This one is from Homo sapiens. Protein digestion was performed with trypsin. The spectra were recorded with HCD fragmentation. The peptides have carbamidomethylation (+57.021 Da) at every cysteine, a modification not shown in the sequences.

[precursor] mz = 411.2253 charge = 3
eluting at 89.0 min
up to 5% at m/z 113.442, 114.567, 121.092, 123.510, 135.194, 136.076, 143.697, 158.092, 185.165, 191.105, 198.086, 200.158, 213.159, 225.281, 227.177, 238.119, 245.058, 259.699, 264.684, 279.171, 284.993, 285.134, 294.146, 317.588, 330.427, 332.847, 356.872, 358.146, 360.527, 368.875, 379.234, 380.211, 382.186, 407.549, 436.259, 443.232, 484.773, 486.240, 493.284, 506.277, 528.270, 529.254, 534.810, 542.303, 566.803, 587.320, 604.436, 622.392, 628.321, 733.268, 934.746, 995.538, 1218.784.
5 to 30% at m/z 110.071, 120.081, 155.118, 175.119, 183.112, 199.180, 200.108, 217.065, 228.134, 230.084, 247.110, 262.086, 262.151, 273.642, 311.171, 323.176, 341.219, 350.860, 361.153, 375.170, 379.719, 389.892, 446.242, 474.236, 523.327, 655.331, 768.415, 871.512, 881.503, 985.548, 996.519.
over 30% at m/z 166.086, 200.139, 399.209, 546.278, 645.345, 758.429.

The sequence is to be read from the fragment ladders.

Precursor m/z = 411.2253, charge = 3+, neutral mass = 1230.654 Da.

y-ion ladder, read starting at the C-terminus, from H2O plus a proton (19.018):
y1 175.119: +156.101 = R
y2 262.151: +87.032 = S
y3 399.209: +137.058 = H
y4 546.278: +147.069 = F
y5 645.345: +99.067 = V
y6 758.429: +113.084 = L/I
y7 871.512: +113.083 = L/I
y8 985.548: +114.036 = N
Step from the last y ion to MH+: 246.11 = possibly M(+15.99) + V (order not shown)

Here is the b series, read from the N-terminus and starting from a proton (1.007):
b2 247.110: +246.103 = possibly M(+15.99) + V (order not shown)
b3 361.153: +114.043 = N
b4 474.236: +113.083 = L/I
b5 587.320: +113.084 = L/I

Partial sequence: <246.103>NLLVFHSR. Mass does not tell L from I, so L stands for either.

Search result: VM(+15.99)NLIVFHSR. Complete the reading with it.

Gap 246.103 -> VM(+15.99) (246.104)
Whole peptide: calculated 1230.654 Da, measured 1230.654.

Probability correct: 0.99
Peak assignments:
y1: 175.119
y2: 262.151
y3: 399.209
y3 2+: 200.108
y4: 546.278
y4 2+: 273.642
y5: 645.345
y5 2+: 323.176
y6: 758.429
y6 2+: 379.719
y7: 871.512
y7 2+: 436.259
y8: 985.548
y8 2+: 493.284
y9 2+: 566.803
b2: 247.110
b3: 361.153
b4: 474.236
b5: 587.320
y1-NH3: 158.092
y3-NH3: 382.186
y3-H2O 2+: 191.105
y4-H2O: 528.270
y4-NH3: 529.254
y5-NH3: 628.321
y8-NH3 2+: 484.773
b2-CH4SO: 183.112
b5-CH4SO: 523.327
b6-CH4SO: 622.392
a4: 446.242
parent-CH4SO 3+: 389.892
internal-IV-CO: 185.165
internal-LI-CO: 199.180
internal-NL-CO: 200.139
internal-IV: 213.159
internal-LI: 227.177
internal-NL: 228.134
internal-M(+15.99)N: 262.086
internal-FH: 285.134
internal-NLI: 341.219
internal-M(+15.99)NL: 375.170
H immonium: 110.071
F immonium: 120.081